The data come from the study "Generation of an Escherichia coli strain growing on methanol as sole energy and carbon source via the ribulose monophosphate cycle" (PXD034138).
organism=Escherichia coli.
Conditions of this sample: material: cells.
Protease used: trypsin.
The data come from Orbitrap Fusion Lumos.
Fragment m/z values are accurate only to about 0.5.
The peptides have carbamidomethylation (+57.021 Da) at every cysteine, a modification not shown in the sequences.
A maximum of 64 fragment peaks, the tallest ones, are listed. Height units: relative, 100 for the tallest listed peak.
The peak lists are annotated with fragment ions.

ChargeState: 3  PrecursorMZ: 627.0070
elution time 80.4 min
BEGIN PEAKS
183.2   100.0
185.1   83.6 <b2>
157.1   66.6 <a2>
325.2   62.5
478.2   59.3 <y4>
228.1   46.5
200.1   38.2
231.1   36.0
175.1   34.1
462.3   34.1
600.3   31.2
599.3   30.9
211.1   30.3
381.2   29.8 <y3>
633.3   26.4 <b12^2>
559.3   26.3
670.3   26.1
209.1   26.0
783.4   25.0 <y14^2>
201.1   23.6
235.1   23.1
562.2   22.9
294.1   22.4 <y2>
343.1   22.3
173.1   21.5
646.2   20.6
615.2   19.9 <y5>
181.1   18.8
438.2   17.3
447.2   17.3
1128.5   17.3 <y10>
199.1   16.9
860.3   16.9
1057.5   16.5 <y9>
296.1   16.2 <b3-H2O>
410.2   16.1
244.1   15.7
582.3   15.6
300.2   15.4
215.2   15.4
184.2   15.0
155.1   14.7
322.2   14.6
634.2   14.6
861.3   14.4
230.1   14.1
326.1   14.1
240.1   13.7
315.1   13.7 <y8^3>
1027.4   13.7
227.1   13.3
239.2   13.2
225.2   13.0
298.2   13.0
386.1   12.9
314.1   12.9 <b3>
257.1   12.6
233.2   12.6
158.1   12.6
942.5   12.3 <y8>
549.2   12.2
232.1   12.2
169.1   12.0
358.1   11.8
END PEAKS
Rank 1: LAEPINLADAQKHPSFK
Match confidence: confident
Mods: none
Elemental formula: C85H135N23O25
Error: -0.4 ppm
Intensity explained: 28%
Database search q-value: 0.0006
Species: Escherichia coli
Observed mass: 1877.999 Da